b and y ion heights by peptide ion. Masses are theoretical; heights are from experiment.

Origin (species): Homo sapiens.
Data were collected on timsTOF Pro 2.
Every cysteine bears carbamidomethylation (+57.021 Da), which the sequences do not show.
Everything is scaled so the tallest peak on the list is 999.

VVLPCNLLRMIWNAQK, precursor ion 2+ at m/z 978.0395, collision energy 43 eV
460.25,999 (y4)
569.31,708 (b5)
646.33,262 (y5)
890.46,291 (y7)
1065.62,456 (b9)
1309.75,824 (b11)
1386.77,699 (y11)
1495.83,427 (b12)
1643.85,320 (y13)

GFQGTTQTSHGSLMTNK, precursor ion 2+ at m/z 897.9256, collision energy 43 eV
362.20,796 (y3)
493.24,640 (y4)
720.33,492 (b7)
750.38,476 (y7)
821.38,632 (b8)
887.44,570 (y8)
908.41,164 (b9)
974.47,999 (y9)
1045.47,788 (b10)
1075.52,343 (y10)
1203.58,429 (y11)
1304.63,804 (y12)
1433.65,460 (b14)

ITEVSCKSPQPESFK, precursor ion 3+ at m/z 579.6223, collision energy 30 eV
344.18,375 (b3)
381.21,413 (y3)
416.71,160 (y7++)
604.29,527 (y10++)
607.31,329 (y5)
647.81,637 (y11++)
697.34,308 (y12++)
761.86,999 (y13++)
812.39,316 (y14++)
832.42,215 (y7)
905.44,202 (b8)
919.45,101 (y8)
1047.55,207 (y9)

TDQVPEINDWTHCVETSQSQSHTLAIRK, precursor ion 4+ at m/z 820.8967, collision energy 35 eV
345.14,916 (b3)
444.21,768 (b4)
487.34,851 (y4)
670.30,999 (b6)
728.90,916 (y13++)
783.39,83 (b7)

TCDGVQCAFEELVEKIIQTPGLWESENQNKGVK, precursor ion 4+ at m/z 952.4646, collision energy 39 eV
262.09,999 (b2)
377.11,917 (b3)
431.30,561 (y4)
434.13,657 (b4)
533.20,780 (b5)
545.34,671 (y5)
659.82,554 (y11++)
661.26,581 (b6)
821.29,643 (b7)
892.33,527 (b8)
907.96,869 (y16++)
964.50,671 (y17++)
1003.52,342 (y9)
1021.04,705 (y18++)
1132.56,568 (y10)
1168.44,383 (b10)
1188.56,678 (b21++)
1199.14,712 (y21++)
1318.64,150 (y11)
1320.21,513 (y23++)
1458.26,376 (y25++)
1509.63,534 (b13)

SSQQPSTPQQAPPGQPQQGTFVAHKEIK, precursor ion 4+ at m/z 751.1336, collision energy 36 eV
303.13,304 (b3)
431.19,551 (b4)
517.33,232 (y4)
528.24,152 (b5)
565.32,224 (y10++)
654.39,196 (y5)
693.38,208 (y12++)
716.32,240 (b7)
725.43,512 (y6)
741.91,488 (y13++)
813.37,228 (b8)
824.50,424 (y7)
882.97,288 (y16++)
931.50,999 (y17++)
967.02,591 (y18++)
971.57,344 (y8)
1069.49,519 (b10)
1129.64,200 (y10)
1140.53,152 (b11)
1143.60,244 (y21++)
1237.58,348 (b12)
1482.81,244 (y13)

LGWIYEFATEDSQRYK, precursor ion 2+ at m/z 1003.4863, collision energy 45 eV
310.18,999 (y2)
357.19,886 (b3)
470.28,460 (b4)
681.37,78 (y5)
762.38,539 (b6)
796.39,756 (y6)
909.45,356 (b7)
925.44,330 (y7)
980.49,712 (b8)
1026.49,521 (y8)
1081.54,243 (b9)
1097.52,217 (y9)
1244.59,782 (y10)
1373.63,660 (y11)
1536.70,87 (y12)